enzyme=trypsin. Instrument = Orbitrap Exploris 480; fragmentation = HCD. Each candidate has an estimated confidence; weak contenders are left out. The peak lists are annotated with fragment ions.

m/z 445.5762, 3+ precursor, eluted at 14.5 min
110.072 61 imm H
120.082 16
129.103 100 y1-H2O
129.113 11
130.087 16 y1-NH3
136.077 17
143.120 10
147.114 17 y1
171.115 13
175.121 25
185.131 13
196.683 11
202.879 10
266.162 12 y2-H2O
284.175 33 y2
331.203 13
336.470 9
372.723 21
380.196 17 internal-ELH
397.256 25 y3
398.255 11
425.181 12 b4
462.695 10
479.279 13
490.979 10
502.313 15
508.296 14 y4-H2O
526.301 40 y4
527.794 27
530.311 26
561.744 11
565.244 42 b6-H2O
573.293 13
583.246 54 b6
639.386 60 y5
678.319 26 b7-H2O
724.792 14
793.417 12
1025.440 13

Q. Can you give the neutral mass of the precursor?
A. It is 1333.707 Da, since (m/z − 1.00728) × 3 gives that value.

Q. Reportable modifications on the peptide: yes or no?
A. No reportable modification.

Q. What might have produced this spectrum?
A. GEHTASILELHK (0.99)

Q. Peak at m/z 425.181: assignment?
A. m/z 425.181 = b4; the first 4 residues (GEHT), charge 1+.

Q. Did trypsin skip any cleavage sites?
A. No site was missed.